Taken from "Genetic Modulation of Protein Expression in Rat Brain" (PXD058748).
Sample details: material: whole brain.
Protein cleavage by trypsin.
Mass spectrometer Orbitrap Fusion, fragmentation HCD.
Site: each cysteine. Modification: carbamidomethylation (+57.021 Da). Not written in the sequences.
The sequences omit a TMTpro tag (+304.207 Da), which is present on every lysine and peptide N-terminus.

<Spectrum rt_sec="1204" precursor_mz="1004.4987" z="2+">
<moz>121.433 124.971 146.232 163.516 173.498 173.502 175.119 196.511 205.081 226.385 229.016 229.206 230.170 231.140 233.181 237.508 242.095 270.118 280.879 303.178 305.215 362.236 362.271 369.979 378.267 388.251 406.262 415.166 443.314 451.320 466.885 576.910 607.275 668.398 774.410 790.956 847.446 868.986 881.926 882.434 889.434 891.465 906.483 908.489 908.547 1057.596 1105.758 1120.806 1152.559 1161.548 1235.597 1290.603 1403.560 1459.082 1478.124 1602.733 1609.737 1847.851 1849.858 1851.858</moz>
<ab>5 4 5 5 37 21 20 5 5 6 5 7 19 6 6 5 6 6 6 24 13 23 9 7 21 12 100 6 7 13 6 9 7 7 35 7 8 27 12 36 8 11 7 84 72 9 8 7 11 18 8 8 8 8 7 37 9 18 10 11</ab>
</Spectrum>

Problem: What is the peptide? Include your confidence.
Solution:
- TPSQEGSQDLTQEQR, probability 99%

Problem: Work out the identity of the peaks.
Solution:
175.119  y1
303.178  y2
305.215  whole tag
378.267  a1
406.262  b1
774.410  y6
847.446  b5
889.434  y7
1161.548  y10
1290.603  y11
1602.733  y14

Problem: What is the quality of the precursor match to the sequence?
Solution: Theoretical m/z 1004.4988; mass error -0.1 ppm.